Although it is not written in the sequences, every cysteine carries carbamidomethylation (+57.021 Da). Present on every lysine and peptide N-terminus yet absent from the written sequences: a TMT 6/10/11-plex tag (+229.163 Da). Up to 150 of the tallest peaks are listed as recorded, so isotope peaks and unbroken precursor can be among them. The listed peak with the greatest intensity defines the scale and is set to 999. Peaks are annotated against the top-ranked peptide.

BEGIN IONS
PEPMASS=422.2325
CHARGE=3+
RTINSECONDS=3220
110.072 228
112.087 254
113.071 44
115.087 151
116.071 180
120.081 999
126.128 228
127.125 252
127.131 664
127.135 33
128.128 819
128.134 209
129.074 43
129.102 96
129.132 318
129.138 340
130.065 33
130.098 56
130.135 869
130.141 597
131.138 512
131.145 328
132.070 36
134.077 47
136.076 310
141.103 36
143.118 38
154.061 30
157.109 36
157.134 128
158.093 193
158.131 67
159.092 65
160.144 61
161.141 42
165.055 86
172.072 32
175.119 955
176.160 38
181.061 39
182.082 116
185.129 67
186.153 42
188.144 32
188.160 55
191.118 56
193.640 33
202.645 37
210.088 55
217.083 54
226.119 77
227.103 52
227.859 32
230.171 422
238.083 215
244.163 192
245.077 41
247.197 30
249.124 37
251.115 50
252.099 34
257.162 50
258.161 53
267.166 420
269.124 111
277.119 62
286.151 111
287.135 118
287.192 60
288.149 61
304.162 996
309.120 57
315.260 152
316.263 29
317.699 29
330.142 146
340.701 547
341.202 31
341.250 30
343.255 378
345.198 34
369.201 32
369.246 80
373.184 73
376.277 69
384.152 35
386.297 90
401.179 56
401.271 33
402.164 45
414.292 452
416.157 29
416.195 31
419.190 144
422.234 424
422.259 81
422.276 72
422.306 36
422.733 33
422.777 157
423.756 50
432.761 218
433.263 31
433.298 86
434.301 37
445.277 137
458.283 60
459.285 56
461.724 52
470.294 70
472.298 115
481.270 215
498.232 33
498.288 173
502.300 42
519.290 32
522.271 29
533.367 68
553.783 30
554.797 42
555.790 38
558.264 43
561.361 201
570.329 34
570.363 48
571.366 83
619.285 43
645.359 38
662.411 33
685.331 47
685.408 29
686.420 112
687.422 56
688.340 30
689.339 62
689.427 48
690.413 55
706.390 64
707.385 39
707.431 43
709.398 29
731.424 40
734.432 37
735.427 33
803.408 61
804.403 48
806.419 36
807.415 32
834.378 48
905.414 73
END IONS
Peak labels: 175.119 [y(1)], 304.162 [y(2)], 419.190 [y(3)], 288.149 [y(4)++], 461.724 [y(7)++], 343.255 [b(1)], 414.292 [b(2)], 561.361 [b(3)], 481.270 [b(6)++], 157.109 [y(1)-H2O], 158.093 [y(1)-NH3], 286.151 [y(2)-H2O], 287.135 [y(2)-NH3], 401.179 [y(3)-H2O], 402.164 [y(3)-NH3], 558.264 [y(4)-NH3], 834.378 [y(6)-NH3], 905.414 [y(7)-NH3], 315.260 [a(1)], 386.297 [a(2)], 533.367 [a(3)], 422.234 [prec+++], 217.083 [int. DE-CO], 245.077 [int. DE], 249.124 [int. FE-CO], 277.119 [int. FE], 112.087 [imm. R-NH3], 120.081 [imm. F], 230.171 [intact tag], 126.128 [tag reporter], 127.125 [tag reporter], 127.131 [tag reporter], 127.135 [tag reporter], 128.128 [tag reporter], 128.134 [tag reporter], 129.132 [tag reporter], 129.138 [tag reporter], 130.135 [tag reporter], 130.141 [tag reporter], 131.138 [tag reporter], 131.145 [tag reporter], 316.263 [a(1) 13C]
Ranking: {"LAFERDER": "high"}
Formula: C52[13C]4H90N15[15N]O17
Theoretical neutral mass: 1263.6774 Da
Explained intensity: 60%
Backbone bonds with an ion: 7 of 7
Precursor neutral mass: 1263.676 Da
Order not shown by the fragments: none

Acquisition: Sample origin: Drosophila melanogaster. The sample: extract: iPOND streptavidin pull-down of EdU-labelled nascent chromatin; multiplexed conditions: EdU pulse and thymidine chase replicates. Proteins were subjected to digestion with trypsin. Fragmented using HCD.